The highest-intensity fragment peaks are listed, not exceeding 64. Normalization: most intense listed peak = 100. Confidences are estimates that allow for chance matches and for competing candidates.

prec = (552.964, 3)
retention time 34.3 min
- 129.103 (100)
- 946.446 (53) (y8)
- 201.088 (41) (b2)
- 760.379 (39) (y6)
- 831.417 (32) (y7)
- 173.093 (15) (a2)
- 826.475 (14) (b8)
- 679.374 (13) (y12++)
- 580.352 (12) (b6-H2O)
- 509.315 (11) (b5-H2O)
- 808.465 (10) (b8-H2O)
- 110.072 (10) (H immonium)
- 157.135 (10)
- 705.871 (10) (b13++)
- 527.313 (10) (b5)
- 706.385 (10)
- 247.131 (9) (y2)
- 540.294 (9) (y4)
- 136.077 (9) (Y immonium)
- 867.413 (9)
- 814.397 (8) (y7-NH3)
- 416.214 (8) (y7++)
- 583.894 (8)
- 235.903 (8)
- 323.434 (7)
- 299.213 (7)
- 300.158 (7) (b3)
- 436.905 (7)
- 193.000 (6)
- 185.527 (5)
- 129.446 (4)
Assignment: EAVKVAIDAGYRHID - confident, 99%
Calculated monoisotopic mass: 1655.8631 Da; Intensity explained: 64%; Source protein: Aldo-keto reductase family 1 member B10 (AKR1B10, O60218); Residues: 30-44; Species: Homo sapiens; Measured neutral mass: 1655.870 Da

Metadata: Source organism: Homo sapiens. Fragmented using HCD.